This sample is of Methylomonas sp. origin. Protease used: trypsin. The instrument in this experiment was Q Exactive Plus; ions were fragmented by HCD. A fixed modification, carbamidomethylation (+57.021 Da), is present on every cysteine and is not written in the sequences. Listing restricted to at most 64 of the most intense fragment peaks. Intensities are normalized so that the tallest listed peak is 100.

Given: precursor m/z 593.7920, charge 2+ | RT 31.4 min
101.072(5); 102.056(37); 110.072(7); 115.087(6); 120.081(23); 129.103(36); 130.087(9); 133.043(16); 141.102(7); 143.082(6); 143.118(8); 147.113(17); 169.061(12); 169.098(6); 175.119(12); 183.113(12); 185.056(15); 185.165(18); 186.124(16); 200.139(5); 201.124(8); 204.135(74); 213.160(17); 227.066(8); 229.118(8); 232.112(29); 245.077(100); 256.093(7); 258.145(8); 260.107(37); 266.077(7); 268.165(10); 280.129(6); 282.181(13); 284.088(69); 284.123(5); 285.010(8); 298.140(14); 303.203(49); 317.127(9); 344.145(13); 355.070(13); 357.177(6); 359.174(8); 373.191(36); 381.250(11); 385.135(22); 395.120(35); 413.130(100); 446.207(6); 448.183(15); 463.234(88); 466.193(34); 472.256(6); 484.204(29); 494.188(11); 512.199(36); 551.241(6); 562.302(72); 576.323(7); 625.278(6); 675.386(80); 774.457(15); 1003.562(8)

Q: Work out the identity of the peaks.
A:
101.072,immonium Q
102.056,immonium E
129.103,y1-H2O
130.087,y1-NH3
133.043,immonium C(cam)
147.113,y1
169.061,b2
185.165,internal VI-CO
186.124,y2-H2O
201.124,internal EV-CO
204.135,y2
213.160,internal VI
227.066,internal DE-H2O
229.118,internal EV
232.112,internal VC-CO
245.077,internal DE
256.093,a3
260.107,internal VC
266.077,b3-H2O
284.088,b3
303.203,y3
317.127,internal CVG
344.145,internal DEV
359.174,internal VCV
373.191,internal IVC
385.135,a4
395.120,b4-H2O
413.130,b4
446.207,y4-NH3
463.234,y4
472.256,internal VIVC
484.204,a5
494.188,b5-H2O
512.199,b5
562.302,y5
625.278,b6
675.386,y6
774.457,y7

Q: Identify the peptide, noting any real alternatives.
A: (-17.03)-QGDEVIVCVGK [99%]

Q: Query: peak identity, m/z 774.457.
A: m/z 774.457: y7, the last 7 residues (VIVCVGK), charge 1+.

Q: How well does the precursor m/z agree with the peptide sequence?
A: Against the calculated m/z of 593.7923, the error is -0.4 ppm.

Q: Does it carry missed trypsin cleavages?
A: Missed sites: 0.

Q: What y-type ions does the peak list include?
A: y1, y2, y3, y4, y5, y6 and y7.